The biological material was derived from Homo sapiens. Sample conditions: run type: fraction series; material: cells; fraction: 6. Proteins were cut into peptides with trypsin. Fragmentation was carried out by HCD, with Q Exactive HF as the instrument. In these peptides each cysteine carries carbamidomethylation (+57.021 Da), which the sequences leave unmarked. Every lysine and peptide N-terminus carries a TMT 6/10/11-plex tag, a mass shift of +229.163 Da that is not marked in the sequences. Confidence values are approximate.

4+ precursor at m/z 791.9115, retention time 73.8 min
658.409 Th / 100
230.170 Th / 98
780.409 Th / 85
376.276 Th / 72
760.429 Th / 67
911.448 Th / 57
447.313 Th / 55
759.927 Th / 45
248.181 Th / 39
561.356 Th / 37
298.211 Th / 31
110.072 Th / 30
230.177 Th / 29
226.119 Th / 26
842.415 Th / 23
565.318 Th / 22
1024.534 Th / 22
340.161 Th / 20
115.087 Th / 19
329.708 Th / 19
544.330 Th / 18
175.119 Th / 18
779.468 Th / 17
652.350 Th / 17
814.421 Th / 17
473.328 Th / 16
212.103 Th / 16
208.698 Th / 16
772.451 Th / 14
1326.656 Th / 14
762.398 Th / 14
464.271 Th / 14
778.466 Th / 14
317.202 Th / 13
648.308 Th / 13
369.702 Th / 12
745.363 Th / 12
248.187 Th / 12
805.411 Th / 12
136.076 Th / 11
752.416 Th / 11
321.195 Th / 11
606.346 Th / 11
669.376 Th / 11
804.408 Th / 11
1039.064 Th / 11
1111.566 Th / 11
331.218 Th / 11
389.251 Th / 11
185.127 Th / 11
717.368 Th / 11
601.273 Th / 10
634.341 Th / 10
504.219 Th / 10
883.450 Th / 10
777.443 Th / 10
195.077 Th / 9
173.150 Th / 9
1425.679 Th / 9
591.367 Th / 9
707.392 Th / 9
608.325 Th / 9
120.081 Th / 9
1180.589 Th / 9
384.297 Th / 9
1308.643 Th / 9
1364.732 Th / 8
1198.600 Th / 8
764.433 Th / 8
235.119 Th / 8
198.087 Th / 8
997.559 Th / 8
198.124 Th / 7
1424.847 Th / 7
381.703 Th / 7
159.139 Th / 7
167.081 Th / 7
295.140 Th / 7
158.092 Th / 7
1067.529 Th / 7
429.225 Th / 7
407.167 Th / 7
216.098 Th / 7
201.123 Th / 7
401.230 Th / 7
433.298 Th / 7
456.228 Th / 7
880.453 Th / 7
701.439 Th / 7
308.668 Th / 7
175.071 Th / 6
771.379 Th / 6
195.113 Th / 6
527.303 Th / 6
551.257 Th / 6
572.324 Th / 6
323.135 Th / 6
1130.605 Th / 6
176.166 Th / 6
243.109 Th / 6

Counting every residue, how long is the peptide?
It contains 26 residues.

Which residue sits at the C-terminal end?
That is lysine (K).

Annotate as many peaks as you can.
376.276  y1
447.313  y2
561.356  y3
658.409  y4
329.708  y4++
772.451  y5
997.559  y7
317.202  b1
464.271  b2
565.318  b3
652.350  b4
780.409  b5
911.448  b6
1024.534  b7
1111.566  b8
1198.600  b9
1326.656  b10
544.330  y3-NH3
321.195  y4-NH3++
814.421  y14-NH3++
634.341  b4-H2O
762.398  b5-H2O
1180.589  b9-H2O
1308.643  b10-H2O
752.416  a5
883.450  a6
175.071  int. SS
195.113  int. PP
198.087  int. SQ-H2O
198.124  int. QP-CO
201.123  int. LS
212.103  int. NP
216.098  int. SQ
226.119  int. QP
235.119  int. PH
243.109  int. QN
340.161  int. PQN
407.167  int. PHGD
429.225  int. PPPH
504.219  int. PPHGD
551.257  int. PQNPN
601.273  int. PPPHGD
110.072  immonium H
120.081  immonium F
230.170  intact tag

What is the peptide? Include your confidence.
SFTSQMLSSQPPPHGDLGAPQNPNAK (prob. 0.99)

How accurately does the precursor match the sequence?
The mass error is +1.3 ppm, as the calculated m/z is 791.9104.

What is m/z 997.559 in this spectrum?
The peak at m/z 997.559 is y7: the last 7 residues (PQNPNAK), charge 1+.